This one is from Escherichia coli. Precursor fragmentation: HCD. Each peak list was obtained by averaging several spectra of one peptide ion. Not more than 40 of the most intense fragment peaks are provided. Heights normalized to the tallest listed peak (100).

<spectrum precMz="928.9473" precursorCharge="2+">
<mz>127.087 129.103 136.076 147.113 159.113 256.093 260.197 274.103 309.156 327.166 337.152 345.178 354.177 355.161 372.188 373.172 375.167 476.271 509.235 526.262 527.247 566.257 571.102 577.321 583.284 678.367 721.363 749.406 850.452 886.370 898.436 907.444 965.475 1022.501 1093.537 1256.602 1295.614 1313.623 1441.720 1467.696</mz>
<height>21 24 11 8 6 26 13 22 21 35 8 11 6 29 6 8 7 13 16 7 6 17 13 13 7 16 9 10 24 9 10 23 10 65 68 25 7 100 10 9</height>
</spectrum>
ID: EGSVK(carb)GYAGDTATTSEIK (prob. 99%)
Theoretical neutral mass: 1855.8800 Da
Bonds covered: 14 of 17
From protein: Osmotically-inducible protein Y (osmY, P0AFH8)
Residues whose order the peaks leave open: E1-S3, S15-E16
Peak identities: 147.113 is y1; 260.197 is y2; 476.271 is y4; 577.321 is y5; 678.367 is y6; 749.406 is y7; 850.452 is y8; 965.475 is y9; 1022.501 is y10; 1093.537 is y11; 1256.602 is y12; 1313.623 is y13; 274.103 is b3; 373.172 is b4; 129.103 is y1-H2O; 1295.614 is y13-H2O; 1467.696 is y14-NH3; 256.093 is b3-H2O; 355.161 is b4-H2O; 526.262 is b5-H2O; 527.247 is b5-NH3; 583.284 is b6-H2O; 345.178 is a4; 136.076 is imm(Y)